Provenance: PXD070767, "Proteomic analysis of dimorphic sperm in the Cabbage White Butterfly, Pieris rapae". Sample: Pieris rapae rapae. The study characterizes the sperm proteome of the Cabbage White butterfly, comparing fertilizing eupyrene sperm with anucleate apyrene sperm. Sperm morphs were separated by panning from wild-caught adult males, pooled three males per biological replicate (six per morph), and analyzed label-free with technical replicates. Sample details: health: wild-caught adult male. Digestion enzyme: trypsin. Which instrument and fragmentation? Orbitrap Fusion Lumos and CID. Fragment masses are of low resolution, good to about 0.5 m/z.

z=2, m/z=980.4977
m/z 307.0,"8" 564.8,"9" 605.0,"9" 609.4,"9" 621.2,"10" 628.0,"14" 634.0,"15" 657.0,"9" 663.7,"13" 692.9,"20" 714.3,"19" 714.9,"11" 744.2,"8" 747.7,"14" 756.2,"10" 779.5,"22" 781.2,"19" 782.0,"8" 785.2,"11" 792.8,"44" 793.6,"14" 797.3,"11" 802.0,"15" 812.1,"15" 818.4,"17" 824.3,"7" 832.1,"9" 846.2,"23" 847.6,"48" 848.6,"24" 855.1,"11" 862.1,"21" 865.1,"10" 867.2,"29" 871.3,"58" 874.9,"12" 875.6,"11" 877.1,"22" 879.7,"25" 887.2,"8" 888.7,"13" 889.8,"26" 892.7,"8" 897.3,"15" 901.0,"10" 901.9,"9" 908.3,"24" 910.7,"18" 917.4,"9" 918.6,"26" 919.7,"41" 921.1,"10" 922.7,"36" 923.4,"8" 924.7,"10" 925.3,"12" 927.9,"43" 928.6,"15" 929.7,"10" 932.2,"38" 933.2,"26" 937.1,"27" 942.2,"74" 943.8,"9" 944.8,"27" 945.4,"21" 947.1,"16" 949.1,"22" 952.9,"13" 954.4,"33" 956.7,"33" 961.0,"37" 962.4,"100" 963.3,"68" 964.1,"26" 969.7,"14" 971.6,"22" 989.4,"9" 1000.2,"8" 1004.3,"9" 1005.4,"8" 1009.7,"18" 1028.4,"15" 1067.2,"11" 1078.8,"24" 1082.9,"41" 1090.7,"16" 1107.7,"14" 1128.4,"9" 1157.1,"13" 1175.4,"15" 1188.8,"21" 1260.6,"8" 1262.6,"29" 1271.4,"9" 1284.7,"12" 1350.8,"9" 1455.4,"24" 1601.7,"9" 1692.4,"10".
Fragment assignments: 818.4 y(7)+; 875.6 y(8)+ +G; 932.2 y(9)+ +G; 1090.7 y(11)+ +SA; 756.2 b(8)+; 1028.4 b(12)+; 1271.4 b(15)+ +GGE; 971.6 parent-H2O++; 933.2 y(9)+ isotope
Best match: C[+57.0215]VAAVVVGGGSAGGEALQTTR
Match confidence: highly likely
Competing matches: n/a
Mods: carbamidomethylation on C1
Chemical formula: C80H138N26O29S
Intensity explained: 8%
Order not shown by the fragments: C1-G8, S11-A12, A16-R21